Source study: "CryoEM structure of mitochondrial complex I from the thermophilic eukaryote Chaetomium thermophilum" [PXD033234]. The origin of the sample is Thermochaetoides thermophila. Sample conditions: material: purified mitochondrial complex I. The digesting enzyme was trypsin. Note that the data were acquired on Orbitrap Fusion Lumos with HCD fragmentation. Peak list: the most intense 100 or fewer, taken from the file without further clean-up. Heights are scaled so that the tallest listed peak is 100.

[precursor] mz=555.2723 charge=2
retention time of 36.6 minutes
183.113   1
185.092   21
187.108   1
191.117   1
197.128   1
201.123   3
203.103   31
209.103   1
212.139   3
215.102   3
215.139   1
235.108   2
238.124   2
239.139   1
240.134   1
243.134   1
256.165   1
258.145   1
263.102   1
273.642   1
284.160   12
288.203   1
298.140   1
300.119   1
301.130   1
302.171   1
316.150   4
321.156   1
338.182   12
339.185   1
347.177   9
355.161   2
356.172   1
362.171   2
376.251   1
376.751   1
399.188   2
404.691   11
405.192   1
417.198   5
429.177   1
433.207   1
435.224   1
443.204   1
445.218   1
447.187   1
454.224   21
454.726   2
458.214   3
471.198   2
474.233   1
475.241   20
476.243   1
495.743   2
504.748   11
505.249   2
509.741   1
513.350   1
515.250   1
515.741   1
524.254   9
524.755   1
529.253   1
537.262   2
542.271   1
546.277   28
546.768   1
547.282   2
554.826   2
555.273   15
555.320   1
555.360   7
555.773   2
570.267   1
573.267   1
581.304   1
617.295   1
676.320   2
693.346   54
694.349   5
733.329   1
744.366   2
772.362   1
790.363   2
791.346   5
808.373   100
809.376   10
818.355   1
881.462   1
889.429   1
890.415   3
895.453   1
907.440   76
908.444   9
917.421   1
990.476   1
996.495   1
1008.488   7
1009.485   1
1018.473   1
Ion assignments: y2 (338.182); y3 (475.241); y4 (546.277); y4²⁺ (273.642); y5 (693.346); y5²⁺ (347.177); y6 (808.373); y6²⁺ (404.691); y7 (907.440); y7²⁺ (454.224); y8 (1008.488); y8²⁺ (504.748); b2 (203.103); b3 (302.171); b4 (417.198); b7 (772.362); y2-NH3 (321.156); y3-NH3 (458.214); y4-NH3 (529.253); y5-NH3 (676.320); y6-H2O (790.363); y6-NH3 (791.346); y7-H2O (889.429); y7-NH3 (890.415); y7-H2O²⁺ (445.218); y8-H2O (990.476); y8-H2O²⁺ (495.743); b2-H2O (185.092); b3-H2O (284.160); b4-H2O (399.188); b6-H2O (617.295); b8-H2O (917.421); a7 (744.366); prec²⁺ (555.273); internal-TV-H2O (183.113); internal-VD-CO (187.108); internal-TV (201.123); internal-AH (209.103); internal-VD (215.102); internal-DF-CO (235.108); internal-DF (263.102); internal-TVD-H2O (298.140); internal-HY (301.130); internal-TVD (316.150); internal-FAH (356.172); internal-VDF (362.171); internal-VDFA (433.207); internal-DFAH (471.198); y2 13C (339.185); y6²⁺ 13C (405.192); y7²⁺ 13C (454.726); y3 13C (476.243); y8²⁺ 13C (505.249); y4 13C (547.282); prec²⁺ 13C (555.773); y5 13C (694.349); y6 13C (809.376); y7 13C (908.444); y8 13C (1009.485)
Proposed sequence: TTVDFAHYR
Conf.: very high
Next best: none
Chemical formula: C50H72N14O15; Monoisotopic mass: 1108.5302 Da; Error: -0.1 ppm; Intensity explained: 90%; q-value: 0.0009; Order taken from the database: Y8-R9